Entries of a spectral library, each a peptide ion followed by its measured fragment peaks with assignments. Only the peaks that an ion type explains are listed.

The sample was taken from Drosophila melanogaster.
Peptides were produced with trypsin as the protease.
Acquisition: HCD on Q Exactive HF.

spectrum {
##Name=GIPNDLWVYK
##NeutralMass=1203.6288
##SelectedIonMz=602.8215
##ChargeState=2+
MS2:
(129.1024 84) <y1-H2O>
(130.0864 30) <y1-NH3>
(136.0758 47) <Imm-Y>
(143.1179 100) <a2>
(147.1128 50) <y1>
(159.0918 22) <Imm-W>
(171.1126 14) <b2>
(212.1031 26) <internal PN>
(310.1761 48) <y2>
(327.1300 44) <internal PND>
(343.1605 14) <internal NDL>
(409.2451 21) <y3>
(415.1971 12) <internal DLW>
(440.2139 23) <internal IPND>
(517.7693 31) <y8 2+>
(529.2396 12) <internal NDLW>
(595.3232 20) <y4>
(626.2935 18) <internal PNDLW>
(725.3629 16) <internal PNDLWV>
(823.4341 17) <y6>
(937.4725 41) <y7>
(1034.5339 13) <y8>
}
Conf.: 0.99

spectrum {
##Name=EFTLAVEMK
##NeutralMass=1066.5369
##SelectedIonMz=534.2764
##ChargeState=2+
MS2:
(102.0554 18) <a1>
(104.0532 9) <Imm-M>
(120.0810 74) <Imm-F>
(129.1024 48) <y1-H2O>
(130.0863 20) <y1-NH3>
(143.1178 15) <internal AV-CO>
(147.1127 49) <y1>
(171.1127 26) <internal AV>
(185.1284 8) <internal LA>
(187.1442 45) <internal TL-CO>
(215.1390 22) <internal TL>
(229.1181 16) <internal VE>
(249.1232 98) <a2>
(259.1075 23) <b2-H2O>
(260.1427 9) <y2-H2O>
(277.1178 14) <b2>
(278.1531 83) <y2>
(286.1758 19) <internal TLA>
(300.1552 31) <internal AVE>
(360.1553 41) <b3-H2O>
(389.1853 52) <y3-H2O>
(407.1957 31) <y3>
(413.2393 8) <internal LAVE>
(473.2390 12) <b4-H2O>
(506.2640 42) <y4>
(577.3012 100) <y5>
(690.3853 36) <y6>
(791.4332 37) <y7>
}
Conf.: 0.99